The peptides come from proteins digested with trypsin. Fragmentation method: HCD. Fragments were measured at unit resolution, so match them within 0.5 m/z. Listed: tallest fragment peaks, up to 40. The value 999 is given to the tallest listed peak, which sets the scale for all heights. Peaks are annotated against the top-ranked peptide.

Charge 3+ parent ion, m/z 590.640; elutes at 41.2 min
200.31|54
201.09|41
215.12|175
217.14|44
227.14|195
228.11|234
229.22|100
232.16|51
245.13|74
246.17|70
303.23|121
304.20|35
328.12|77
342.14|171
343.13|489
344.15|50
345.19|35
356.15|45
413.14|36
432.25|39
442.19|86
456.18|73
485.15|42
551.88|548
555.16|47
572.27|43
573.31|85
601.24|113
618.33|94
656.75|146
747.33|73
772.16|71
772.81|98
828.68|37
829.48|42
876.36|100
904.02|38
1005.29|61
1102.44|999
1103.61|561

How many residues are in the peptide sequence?
Peptide length = 14 residues.

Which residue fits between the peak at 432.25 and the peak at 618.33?
Measured gap 186.08 versus residue mass 186.08: a match to tryptophan (W).

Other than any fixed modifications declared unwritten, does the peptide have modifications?
No reportable modification.

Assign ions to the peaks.
| m/z | ion |
|---|---|
| 227.14 | b2 |
| 303.23 | y2 |
| 342.14 | b3 |
| 432.25 | y3 |
| 551.88 | y8++ |
| 601.24 | y9++ or y4-NH3 |
| 618.33 | y4 |
| 656.75 | y10-NH3++ or y10-H2O++ |
| 747.33 | y5 |
| 772.81 | y12++ |
| 876.36 | y6 |
| 1005.29 | y7 |
| 1102.44 | y8 |
| 1103.61 | y8 isotope |

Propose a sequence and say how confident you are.
ILDVQVPEEEWEKR
Conf.: 0.99

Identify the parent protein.
Dihydroxy-acid dehydratase (ilvD, P51785), residues 511 to 524.

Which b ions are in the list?
b2 and b3.

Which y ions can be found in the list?
y2, y3, y4, y5, y6, y7, y8 and y12.